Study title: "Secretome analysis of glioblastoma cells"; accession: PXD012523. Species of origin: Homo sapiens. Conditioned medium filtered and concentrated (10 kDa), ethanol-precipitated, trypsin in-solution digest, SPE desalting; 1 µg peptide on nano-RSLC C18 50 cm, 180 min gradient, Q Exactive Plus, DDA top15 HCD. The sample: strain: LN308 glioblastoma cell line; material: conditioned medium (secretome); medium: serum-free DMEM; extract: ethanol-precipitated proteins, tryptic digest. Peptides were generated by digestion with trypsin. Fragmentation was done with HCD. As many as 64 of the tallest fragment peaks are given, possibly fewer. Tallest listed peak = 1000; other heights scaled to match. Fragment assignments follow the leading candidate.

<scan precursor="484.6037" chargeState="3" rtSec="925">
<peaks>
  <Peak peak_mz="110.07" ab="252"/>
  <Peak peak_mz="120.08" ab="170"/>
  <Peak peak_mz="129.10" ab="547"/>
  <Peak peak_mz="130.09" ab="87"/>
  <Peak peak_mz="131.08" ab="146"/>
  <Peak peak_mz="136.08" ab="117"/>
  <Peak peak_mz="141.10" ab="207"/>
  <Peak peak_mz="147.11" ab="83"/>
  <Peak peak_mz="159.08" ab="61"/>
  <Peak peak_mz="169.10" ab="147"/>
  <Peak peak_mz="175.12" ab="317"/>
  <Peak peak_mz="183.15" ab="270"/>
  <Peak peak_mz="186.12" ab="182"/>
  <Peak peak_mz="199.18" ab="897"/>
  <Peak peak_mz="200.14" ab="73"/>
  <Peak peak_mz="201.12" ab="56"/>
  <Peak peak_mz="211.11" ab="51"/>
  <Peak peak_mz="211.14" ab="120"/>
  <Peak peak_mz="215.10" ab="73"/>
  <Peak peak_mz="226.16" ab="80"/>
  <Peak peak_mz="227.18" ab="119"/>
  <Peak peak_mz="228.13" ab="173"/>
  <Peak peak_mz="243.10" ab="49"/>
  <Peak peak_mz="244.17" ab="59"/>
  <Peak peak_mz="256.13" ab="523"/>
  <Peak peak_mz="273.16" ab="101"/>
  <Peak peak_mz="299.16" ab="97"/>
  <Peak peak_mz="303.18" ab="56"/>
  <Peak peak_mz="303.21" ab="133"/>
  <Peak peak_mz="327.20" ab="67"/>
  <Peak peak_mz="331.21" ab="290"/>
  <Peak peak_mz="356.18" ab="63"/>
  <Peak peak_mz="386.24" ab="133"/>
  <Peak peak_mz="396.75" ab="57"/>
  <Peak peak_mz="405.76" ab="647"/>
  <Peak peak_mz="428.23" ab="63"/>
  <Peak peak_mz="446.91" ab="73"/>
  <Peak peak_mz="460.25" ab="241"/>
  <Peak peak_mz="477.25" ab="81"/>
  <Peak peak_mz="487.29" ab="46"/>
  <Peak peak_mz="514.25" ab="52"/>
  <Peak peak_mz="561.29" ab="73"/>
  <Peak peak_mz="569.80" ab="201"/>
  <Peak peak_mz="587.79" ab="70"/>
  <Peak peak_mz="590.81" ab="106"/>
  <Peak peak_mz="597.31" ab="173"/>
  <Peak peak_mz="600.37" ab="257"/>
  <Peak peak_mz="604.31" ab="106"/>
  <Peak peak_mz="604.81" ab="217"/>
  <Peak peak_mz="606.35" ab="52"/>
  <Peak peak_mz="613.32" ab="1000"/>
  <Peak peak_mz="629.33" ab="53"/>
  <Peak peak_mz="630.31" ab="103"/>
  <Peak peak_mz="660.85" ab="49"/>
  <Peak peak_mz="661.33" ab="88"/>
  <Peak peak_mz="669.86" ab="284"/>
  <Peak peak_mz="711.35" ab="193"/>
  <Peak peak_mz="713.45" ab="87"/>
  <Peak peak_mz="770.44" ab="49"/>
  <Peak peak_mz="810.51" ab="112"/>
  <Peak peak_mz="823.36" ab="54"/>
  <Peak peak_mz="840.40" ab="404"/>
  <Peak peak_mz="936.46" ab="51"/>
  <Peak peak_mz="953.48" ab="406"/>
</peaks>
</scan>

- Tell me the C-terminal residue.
  Arginine [R].

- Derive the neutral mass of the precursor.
  The value is 1450.789 Da, the product of (m/z − 1.00728) and 3.

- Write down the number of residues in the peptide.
  Number of residues: 12.

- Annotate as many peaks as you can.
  {"175.12": "y(1) +R", "331.21": "y(3) +GV", "460.25": "y(4) +E", "597.31": "y(5) +H", "299.16": "y(5)++", "711.35": "y(6) +N", "356.18": "y(6)++", "840.40": "y(7) +E", "953.48": "y(8) +I", "477.25": "y(8)++", "569.80": "y(9)++ +K(cam)", "613.32": "y(10)++ +S", "669.86": "y(11)++ +I", "446.91": "y(11)+++", "227.18": "b(2) +II", "936.46": "y(8)-NH3", "604.31": "y(10)-H2O++", "604.81": "y(10)-NH3++", "660.85": "y(11)-H2O++", "199.18": "a(2)", "201.12": "int IS", "273.16": "int SK(cam)", "386.24": "int ISK(cam)", "110.07": "H immonium"}

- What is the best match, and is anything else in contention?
  IISK(cam)IENHEGVR (fairly high)